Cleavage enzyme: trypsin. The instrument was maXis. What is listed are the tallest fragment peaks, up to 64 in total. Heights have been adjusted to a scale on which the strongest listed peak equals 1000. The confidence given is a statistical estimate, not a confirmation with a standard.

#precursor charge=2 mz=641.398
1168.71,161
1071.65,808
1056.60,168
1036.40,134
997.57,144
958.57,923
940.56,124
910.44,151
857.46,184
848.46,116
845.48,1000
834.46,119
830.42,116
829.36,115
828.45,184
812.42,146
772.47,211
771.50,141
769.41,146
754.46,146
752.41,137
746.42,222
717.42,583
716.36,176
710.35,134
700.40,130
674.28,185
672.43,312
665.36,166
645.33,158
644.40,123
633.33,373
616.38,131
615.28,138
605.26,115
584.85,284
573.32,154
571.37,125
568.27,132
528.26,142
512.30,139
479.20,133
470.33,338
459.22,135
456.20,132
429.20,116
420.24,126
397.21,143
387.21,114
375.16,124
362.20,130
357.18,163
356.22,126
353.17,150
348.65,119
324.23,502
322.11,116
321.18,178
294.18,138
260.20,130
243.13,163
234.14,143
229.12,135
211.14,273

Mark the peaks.
y7 = 845.48, y8 = 958.57, y9 = 1071.65, y6 = 717.42, b3 = 324.23, y10 2+ = 584.85, b2 = 211.14, y7-NH3 = 828.45, y10 = 1168.71, y5 = 616.38, y6-NH3 = 700.40, y8-H2O = 940.56

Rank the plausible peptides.
LPLLQTLQISR
Confidence: 0.99

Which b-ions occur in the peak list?
b2 and b3.

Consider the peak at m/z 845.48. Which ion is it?
Assignment for m/z 845.48: y7, i.e. the last 7 residues (QTLQISR), charge 1+.

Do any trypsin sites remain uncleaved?
Missed cleavages: none.

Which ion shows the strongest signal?
m/z 845.48 is labelled y7, which refers to the last 7 residues (QTLQISR), charge 1+.